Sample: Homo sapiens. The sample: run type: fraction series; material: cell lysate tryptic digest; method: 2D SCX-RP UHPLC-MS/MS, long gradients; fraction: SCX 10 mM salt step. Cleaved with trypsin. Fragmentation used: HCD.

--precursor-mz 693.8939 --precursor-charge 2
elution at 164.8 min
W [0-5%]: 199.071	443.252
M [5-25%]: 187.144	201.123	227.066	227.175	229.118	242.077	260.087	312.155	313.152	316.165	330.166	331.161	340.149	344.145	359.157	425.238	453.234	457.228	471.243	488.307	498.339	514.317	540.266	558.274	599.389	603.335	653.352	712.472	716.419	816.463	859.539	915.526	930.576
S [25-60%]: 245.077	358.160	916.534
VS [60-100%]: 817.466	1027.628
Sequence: EDILVTLN(+0.98)DLIK (confidence 99%)
Modified residues: deamidation on N8
Peak annotations:
201.12	int VT
227.07	b2-H2O
227.18	int IL
229.12	int DI
245.08	b2
330.17	a3
340.15	b3-H2O
344.15	int LN(+0.98)D
358.16	b3
443.25	a4
453.23	b4-H2O
457.23	int LN(+0.98)DL
471.24	b4
488.31	y4
603.34	y5
653.35	b6-H2O
716.42	y6
817.47	y7
916.53	y8